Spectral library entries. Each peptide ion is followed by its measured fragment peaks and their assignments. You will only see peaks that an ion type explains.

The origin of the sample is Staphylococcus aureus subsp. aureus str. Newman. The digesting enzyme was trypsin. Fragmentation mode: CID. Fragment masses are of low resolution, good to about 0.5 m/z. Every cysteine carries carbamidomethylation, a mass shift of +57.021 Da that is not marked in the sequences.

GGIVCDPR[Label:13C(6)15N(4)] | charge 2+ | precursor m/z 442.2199
228.1=278 [b3]
279.1=349 [y4++]
282.2=888 [y2]
299.2=194 [a4]
327.2=355 [b4]
385.1=199 [y6++]
432.9=968 [parent-H2O++]
487.2=157 [b5]
557.2=1000 [y4]
602.3=833 [b6]
656.3=669 [y5]
Confidence in the match: 99%

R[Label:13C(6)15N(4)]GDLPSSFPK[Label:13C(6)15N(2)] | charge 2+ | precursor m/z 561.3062
234.1=83 [y2-H2O]
252.2=302 [y2]
339.1=175 [b3]
399.3=57 [y3]
400.3=15 [y3 M+1]
452.3=65 [b4]
453.4=14 [b4 M+1]
486.3=30 [y4]
552.2=359 [parent-H2O++]
636.3=49 [b6]
705.5=82 [b7-H2O]
723.4=134 [b7]
724.5=24 [b7 M+1]
783.5=183 [y7]
784.5=39 [y7 M+1]
842.5=183 [a8]
852.5=94 [b8-H2O]
853.5=18 [b8-H2O M+1]
870.5=1000 [b8]
871.5=226 [b8 M+1]
955.6=28 [y9]
Confidence in the match: 99%

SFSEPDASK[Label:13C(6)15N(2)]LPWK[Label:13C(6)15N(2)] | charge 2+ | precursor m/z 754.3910
304.2=58 [b3-H2O]
433.2=92 [b4-H2O]
438.3=223 [y3]
451.2=29 [b4]
529.3=351 [y9++]
551.4=89 [y4]
637.5=276 [y11++]
687.6=49 [y5]
716.4=25 [b7-H2O]
734.3=26 [b7]
745.3=212 [parent-H2O++]
774.6=49 [y6]
845.6=128 [y7]
957.6=39 [b9]
1039.8=46 [y9-H2O]
1052.7=77 [b10-H2O]
1057.7=1000 [y9]
1058.8=102 [y9 M+1]
1070.7=304 [b10]
1071.8=37 [b10 M+1]
1186.8=55 [y10]
1273.8=105 [y11]
1353.8=70 [b12]
Confidence in the match: 99%